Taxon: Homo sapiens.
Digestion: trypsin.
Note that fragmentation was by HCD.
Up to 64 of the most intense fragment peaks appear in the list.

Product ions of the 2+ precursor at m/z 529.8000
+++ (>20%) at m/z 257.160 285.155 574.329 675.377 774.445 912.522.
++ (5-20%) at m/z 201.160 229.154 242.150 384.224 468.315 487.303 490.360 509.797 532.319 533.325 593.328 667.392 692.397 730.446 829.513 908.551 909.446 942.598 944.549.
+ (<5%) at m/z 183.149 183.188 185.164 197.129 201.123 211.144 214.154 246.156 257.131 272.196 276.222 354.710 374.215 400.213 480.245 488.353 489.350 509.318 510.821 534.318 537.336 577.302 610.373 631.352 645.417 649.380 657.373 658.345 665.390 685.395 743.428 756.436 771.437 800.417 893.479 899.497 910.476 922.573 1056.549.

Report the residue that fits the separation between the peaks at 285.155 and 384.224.
Difference 99.069, in line with valine (V) (residue mass 99.068).

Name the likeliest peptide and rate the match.
[+43.0058]-AGIVTSLQAR
Confidence in the match: 99%
Also possible: none in contention

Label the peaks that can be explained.
201.123 int(VT); 214.154 int(LQ-CO); 242.150 int(LQ); 246.156 y(2); 257.160 a(3); 285.155 b(3); 374.215 y(3); 384.224 b(4); 487.303 y(4); 574.329 y(5); 657.373 y(6)-H2O; 658.345 y(6)-NH3; 675.377 y(6); 756.436 y(7)-H2O; 774.445 y(7); 944.549 y(9)

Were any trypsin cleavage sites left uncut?
Zero.

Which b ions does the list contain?
b3 and b4.